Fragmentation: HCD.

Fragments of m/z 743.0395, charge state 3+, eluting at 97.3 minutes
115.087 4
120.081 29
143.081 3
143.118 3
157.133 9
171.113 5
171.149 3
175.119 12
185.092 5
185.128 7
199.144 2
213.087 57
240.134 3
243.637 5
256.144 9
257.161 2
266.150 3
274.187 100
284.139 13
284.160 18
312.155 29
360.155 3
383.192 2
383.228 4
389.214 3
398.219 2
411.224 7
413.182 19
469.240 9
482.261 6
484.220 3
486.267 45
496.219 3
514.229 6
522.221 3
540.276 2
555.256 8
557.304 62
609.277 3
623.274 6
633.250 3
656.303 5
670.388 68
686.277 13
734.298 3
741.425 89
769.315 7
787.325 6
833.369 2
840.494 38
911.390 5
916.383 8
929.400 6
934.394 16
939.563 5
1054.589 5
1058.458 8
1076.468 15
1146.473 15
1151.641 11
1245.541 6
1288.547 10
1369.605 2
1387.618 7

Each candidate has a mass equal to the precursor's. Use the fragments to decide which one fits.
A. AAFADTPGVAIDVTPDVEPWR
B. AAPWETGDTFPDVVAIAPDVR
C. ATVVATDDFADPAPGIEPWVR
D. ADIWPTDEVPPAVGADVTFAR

Chosen: B (AAPWETGDTFPDVVAIAPDVR). The b and y ions that match come to 2 for A, 20 for B, 2 for C and 1 for D.

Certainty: 0.99
Explained peaks:
- 115.087: a2
- 120.081: immonium F
- 143.081: b2
- 143.118: internal-VA-CO
- 157.133: internal-AI-CO
- 171.113: internal-VA
- 171.149: internal-VV-CO
- 175.119: y1
- 185.092: internal-PD-CO
- 185.128: internal-AI
- 199.144: internal-VV
- 213.087: internal-PD
- 240.134: b3
- 243.637: y4^2
- 256.144: internal-PW-CO
- 257.161: y2-NH3
- 274.187: y2
- 284.139: internal-PW
- 312.155: internal-PDV
- 360.155: internal-FPD
- 383.192: internal-APDV
- 389.214: y3
- 411.224: internal-PDVV
- 413.182: internal-PWE
- 469.240: y4-NH3
- 482.261: internal-PDVVA
- 484.220: internal-APWE
- 486.267: y4
- 514.229: internal-PWET
- 540.276: y5-NH3
- 555.256: b5
- 557.304: y5
- 656.303: b6
- 670.388: y6
- 686.277: internal-PWETGD
- 741.425: y7
- 840.494: y8
- 911.390: b9-H2O
- 929.400: b9
- 939.563: y9
- 1054.589: y10
- 1058.458: b10-H2O
- 1076.468: b10
- 1151.641: y11
- 1288.547: b12
- 1369.605: b13-H2O
- 1387.618: b13